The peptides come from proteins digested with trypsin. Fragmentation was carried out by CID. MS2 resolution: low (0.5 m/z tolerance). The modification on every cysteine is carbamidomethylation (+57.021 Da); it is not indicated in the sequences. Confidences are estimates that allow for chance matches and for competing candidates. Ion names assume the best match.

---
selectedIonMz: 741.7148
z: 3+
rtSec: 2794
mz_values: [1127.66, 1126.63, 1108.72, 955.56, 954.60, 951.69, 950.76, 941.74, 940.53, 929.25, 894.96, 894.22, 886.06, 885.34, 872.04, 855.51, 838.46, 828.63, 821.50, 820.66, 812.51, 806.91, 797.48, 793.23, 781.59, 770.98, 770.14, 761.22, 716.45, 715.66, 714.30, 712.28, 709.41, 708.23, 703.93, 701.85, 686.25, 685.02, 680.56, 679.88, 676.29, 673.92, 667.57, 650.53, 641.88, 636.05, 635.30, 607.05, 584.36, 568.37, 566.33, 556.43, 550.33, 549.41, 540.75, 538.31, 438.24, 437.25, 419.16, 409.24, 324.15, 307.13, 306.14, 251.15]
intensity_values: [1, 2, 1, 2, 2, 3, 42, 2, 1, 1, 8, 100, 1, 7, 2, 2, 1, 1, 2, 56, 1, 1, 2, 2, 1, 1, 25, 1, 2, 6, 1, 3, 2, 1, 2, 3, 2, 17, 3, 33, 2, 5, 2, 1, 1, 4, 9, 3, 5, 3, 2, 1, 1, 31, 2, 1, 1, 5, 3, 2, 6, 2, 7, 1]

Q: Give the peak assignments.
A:
- y_6, 568.37
- y_11++, 549.41
- y_12++ +D, 607.05
- y_13++ +G, 635.30
- y_14++ +V, 685.02
- y_16++ +GI, 770.14
- y_17++ +T, 820.66
- y_18++ +F, 894.22
- y_19++ +L, 950.76
- y_20+++ +H, 679.88
- b_3 +ADH, 324.15
- b_4 +L, 437.25
- b_5 +F, 584.36
- b_11, 1126.63
- b_3-H2O, 306.14
- b_5-H2O, 566.33
- a_4, 409.24
- b_4 isotope, 438.24
- b_11 isotope, 1127.66

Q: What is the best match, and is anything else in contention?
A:
* ADHLFTGIVGDTSNRAPGAPAR (confidence 0.99)